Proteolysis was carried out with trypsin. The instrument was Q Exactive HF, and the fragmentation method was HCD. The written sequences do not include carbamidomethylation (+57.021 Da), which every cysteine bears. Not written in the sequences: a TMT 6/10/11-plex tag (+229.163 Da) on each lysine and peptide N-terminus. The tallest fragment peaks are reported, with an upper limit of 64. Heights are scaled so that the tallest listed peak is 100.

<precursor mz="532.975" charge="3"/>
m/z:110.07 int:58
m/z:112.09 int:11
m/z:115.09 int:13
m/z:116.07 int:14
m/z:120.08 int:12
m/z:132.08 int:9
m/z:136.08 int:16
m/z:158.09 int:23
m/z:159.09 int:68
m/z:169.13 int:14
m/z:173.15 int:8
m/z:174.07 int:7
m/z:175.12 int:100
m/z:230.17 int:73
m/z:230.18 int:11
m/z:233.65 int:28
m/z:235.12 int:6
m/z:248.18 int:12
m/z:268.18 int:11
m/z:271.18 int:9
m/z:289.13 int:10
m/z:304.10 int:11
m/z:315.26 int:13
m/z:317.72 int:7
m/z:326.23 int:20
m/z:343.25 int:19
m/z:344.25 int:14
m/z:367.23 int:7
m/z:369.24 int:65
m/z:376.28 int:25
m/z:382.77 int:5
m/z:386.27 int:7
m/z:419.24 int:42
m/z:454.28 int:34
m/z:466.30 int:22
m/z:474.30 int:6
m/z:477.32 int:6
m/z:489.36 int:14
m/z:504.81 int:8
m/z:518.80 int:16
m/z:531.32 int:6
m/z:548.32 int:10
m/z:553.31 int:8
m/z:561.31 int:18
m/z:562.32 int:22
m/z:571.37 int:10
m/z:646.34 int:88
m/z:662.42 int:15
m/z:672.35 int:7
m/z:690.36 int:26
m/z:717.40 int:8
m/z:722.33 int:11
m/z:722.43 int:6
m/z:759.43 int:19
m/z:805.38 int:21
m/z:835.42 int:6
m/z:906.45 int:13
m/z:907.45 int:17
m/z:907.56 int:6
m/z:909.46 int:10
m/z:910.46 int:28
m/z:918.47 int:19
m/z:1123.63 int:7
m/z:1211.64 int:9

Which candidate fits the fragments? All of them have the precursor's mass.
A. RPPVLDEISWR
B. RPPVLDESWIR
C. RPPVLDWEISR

Choice B (RPPVLDESWIR). b and y ion matches: 10 for A, 12 for B and 8 for C.

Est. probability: 99%
Explained peaks: 112.09 [Imm-R-17]; 158.09 [y1-17]; 159.09 [Imm-W]; 175.12 [y1]; 230.17 [whole tag]; 233.65 [b2-17^2]; 271.18 [y2-17]; 386.27 [b1]; 454.28 [b6^2]; 466.30 [b2-17]; 518.80 [b7^2]; 553.31 [b8-18^2]; 561.31 [y4]; 562.32 [b8^2]; 662.42 [b4-17]; 672.35 [y5-18]; 690.36 [y5]; 805.38 [y6]; 907.56 [b6]; 918.47 [y7]; 1123.63 [b8]; 1211.64 [y10]